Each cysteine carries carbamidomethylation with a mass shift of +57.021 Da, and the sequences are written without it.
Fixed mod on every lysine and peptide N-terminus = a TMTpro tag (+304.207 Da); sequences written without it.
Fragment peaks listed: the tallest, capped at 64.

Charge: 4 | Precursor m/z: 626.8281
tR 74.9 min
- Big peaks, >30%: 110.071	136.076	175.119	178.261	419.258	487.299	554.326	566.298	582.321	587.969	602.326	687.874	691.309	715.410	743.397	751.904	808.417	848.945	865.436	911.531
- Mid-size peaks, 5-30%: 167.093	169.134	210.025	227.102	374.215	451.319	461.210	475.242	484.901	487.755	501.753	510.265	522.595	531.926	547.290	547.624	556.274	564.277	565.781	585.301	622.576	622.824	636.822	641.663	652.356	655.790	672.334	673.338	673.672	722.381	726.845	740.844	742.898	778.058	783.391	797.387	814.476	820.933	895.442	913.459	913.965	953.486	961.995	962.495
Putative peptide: unidentified
Neutral mass: 2503.283 Da

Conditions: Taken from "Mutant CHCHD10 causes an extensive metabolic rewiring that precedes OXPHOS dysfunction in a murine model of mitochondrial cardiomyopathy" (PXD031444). Sample origin: Mus musculus. Sample conditions: material: heart. Digestion of the proteins employed trypsin. Mass spectrometer Orbitrap Fusion Lumos, fragmentation HCD.